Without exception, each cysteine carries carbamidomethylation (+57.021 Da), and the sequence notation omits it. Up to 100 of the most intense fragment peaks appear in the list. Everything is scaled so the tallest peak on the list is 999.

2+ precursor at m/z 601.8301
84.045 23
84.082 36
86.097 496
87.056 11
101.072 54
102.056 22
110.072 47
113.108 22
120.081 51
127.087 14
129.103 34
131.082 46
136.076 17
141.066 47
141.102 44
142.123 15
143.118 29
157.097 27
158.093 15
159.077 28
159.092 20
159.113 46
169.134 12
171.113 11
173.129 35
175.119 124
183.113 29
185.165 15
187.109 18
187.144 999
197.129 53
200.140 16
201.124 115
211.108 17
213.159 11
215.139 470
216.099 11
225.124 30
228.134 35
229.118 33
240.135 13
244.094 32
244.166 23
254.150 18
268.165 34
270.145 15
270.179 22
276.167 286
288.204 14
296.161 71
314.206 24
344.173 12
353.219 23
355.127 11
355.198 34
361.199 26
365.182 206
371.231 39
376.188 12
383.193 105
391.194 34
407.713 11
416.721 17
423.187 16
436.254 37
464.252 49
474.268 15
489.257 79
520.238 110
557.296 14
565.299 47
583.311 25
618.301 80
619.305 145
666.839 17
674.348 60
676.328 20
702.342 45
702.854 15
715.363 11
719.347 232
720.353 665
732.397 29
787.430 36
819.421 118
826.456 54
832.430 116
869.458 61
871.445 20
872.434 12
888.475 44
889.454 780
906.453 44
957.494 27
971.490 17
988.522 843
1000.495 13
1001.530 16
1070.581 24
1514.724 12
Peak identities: y1 +R (175.119); y2 +W (361.199); y3 +Q (489.257); y4 +E (618.301); y5 +T (719.347); y6 +L (832.430); y6++ (416.721); y7 +G (889.454); y8 +V (988.522); b2 +TI (215.139); b3 +V (314.206); b4 +G (371.231); y1-NH3 (158.093); y2-NH3 (344.173); y6-H2O++ (407.713); y7-H2O (871.445); y7-NH3 (872.434); y8-NH3 (971.490); b2-H2O (197.129); b4-H2O (353.219); a2 (187.144); VG-CO internal (129.103); GL-CO internal (143.118); VG internal (157.097); GL internal (171.113); IV-CO internal (185.165); IV internal (213.159); IVG internal (270.179); immonium E-H2O (84.045); immonium L/I (86.097); immonium Q (101.072); immonium E (102.056); immonium W (159.092)
Interpretation: TIVGLTEQWR
Confidence: 99%
Lower-ranked matches: nothing close
Molecular formula: C54H87N15O16 | Calculated monoisotopic mass: 1201.6455 Da | Mass error: +0.1 ppm | Explained intensity: 58% | Bond coverage: 8 of 9 | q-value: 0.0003 | Source protein: Carbamate kinase (arcC, A0A7H8U9L9) | Measured neutral mass: 1201.646 Da | Order not fixed by the main ion series: T1-I2

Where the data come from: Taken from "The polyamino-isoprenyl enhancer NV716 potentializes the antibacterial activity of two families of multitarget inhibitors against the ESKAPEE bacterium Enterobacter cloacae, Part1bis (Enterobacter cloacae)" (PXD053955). Species: Enterobacter cloacae. The sample: strain: ATCC 23355; material: cell lysate; extract: streptavidin enrichment of click-labelled proteins. Proteolysis was carried out with trypsin. Acquisition was done on Q Exactive Plus. Multiply charged fragments may be listed at their singly charged m/z, since the data were charge-deconvoluted.